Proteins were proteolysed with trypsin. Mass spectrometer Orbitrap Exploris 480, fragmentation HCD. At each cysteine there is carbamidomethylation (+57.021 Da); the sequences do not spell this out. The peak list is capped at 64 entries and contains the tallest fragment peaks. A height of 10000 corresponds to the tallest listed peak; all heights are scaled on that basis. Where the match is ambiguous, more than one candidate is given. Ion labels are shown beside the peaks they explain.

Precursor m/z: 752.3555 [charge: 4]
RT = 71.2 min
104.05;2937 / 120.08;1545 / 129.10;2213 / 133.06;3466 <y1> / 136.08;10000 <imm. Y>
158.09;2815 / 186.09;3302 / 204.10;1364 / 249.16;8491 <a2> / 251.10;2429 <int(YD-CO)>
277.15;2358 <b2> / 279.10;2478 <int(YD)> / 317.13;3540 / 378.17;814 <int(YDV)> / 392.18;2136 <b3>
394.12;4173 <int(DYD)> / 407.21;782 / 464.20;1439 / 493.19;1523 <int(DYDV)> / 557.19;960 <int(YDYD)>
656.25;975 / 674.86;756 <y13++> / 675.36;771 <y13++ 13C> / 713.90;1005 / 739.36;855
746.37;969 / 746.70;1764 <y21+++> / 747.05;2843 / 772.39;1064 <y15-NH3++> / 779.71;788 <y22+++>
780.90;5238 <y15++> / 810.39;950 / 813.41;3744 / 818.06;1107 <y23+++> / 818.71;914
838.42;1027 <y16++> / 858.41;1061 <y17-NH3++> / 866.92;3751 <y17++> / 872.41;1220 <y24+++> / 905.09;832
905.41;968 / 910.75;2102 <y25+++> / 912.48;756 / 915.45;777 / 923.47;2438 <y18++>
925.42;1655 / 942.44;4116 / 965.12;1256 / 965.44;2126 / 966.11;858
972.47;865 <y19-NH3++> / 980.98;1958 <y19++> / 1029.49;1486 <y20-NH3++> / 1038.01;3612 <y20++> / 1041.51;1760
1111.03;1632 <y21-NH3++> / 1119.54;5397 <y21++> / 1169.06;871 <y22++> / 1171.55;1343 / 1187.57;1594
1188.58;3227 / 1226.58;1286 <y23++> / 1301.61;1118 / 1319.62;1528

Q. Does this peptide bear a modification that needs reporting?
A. Nope.

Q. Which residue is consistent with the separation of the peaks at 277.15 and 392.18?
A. The gap amounts to 115.03; the matching residue is aspartate (D) at residue mass 115.03.

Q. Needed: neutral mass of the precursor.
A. The m/z less the proton mass (1.00728), all multiplied by 4, is 3005.393 Da.

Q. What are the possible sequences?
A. IYDYDVYNDLGDPDKGENHARPVLGGN [almost certain, 99%]

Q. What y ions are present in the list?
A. y1, y13, y15, y16, y17, y18, y19, y20, y21, y22, y23, y24 and y25.

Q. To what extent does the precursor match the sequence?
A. The mass error is +4.6 ppm, as the calculated m/z is 752.3521.